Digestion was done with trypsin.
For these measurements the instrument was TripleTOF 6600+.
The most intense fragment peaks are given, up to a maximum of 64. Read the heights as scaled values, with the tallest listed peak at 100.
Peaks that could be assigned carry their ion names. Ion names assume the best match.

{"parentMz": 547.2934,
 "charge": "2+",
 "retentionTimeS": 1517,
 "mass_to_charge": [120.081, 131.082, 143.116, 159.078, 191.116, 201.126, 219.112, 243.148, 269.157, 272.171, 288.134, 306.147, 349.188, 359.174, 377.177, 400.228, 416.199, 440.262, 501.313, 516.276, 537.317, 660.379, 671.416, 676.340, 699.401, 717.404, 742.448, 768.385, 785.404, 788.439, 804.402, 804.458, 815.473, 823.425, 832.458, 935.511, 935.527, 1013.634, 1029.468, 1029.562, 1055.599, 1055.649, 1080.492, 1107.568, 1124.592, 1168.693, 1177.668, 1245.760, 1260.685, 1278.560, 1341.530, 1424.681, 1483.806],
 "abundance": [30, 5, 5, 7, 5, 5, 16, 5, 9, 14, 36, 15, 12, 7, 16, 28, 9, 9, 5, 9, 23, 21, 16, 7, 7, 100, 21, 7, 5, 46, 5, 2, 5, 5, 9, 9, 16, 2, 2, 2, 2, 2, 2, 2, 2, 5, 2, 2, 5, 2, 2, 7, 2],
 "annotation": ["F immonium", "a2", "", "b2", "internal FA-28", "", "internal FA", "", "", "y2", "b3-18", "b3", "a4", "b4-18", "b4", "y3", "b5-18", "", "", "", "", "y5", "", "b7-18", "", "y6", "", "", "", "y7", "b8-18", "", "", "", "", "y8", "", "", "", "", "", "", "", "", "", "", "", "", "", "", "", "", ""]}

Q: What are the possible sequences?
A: GTFAGLFQPR
Match probability: 99%
Close rivals: -

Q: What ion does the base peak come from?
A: The signal at m/z 717.404 is annotated y6: the last 6 residues (GLFQPR), charge 1+.

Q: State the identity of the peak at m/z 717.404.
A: The peak at m/z 717.404 is assigned to y6, which represents the last 6 residues (GLFQPR), charge 1+.

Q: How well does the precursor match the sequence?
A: Calculation gives m/z 547.2931, hence an error of +0.6 ppm.

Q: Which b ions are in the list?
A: b2, b3 and b4.